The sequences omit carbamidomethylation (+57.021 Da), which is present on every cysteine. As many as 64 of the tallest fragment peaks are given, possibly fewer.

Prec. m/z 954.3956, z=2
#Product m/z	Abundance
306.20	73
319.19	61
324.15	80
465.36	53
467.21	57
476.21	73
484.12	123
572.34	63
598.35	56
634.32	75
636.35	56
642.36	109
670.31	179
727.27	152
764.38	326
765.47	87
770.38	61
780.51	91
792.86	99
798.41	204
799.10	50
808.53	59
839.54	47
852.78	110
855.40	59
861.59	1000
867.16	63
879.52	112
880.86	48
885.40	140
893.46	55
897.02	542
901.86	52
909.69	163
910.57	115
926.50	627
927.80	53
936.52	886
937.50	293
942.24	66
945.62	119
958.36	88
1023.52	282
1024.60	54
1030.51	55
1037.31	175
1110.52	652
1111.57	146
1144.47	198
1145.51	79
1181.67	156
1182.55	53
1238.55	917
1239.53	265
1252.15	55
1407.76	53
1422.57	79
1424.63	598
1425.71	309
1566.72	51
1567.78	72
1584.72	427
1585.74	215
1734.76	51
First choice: DAHCWGASSGDCQSLTR
Est. probability: 99%
Other possibilities: n/a
Modified residues: only the fixed ones
Elemental formula: C75H114N26O29S2
Monoisotopic mass: 1906.7686 Da
Matched intensity: 79%
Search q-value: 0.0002
Measured neutral mass: 1906.777 Da
Order not shown by the fragments: C12-Q13, S14-R17
Ion assignments:
ion	m/z
y4	476.21
y6	764.38
y7	879.52
y8	936.52
y9	1023.52
y10	1110.52
y11	1181.67
y12	1238.55
y13	1424.63
y14	1584.72
y14^2	792.86
y15^2	861.59
y16^2	897.02
b3	324.15
b4	484.12
b5	670.31
b6	727.27
b7	798.41
b8	885.40
b11	1144.47
y13-NH3	1407.76
y14-H2O	1566.72
y14-NH3	1567.78
b3-H2O	306.20
b4-NH3	467.21
a5	642.36
a7	770.38
precursor-H2O^2	945.62
y6 M+1	765.47
y8 M+1	937.50
y9 M+1	1024.60
y10 M+1	1111.57
b11 M+1	1145.51
y11 M+1	1182.55
y12 M+1	1239.53
y13 M+1	1425.71
y14 M+1	1585.74

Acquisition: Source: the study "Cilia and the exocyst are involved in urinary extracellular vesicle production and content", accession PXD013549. Sample species: Canis lupus familiaris. The study asks how the exocyst subunit Exoc5, needed for ciliogenesis, affects the number and protein content of extracellular vesicles released by kidney tubule (MDCK) cells. Vesicles from control, Exoc5 knockdown and EXOC5 overexpressing MDCK cells, each in triplicate, were analysed by shotgun proteomics. Recorded for this sample: strain: MDCK; material: extracellular vesicles from conditioned medium; medium: MEM with 5% exosome-depleted FBS; extract: ultracentrifugation pellet, tryptic digest. Cleaved with trypsin. Mass spectrometer: LTQ Orbitrap Elite. Fragment tolerance: 0.5 m/z.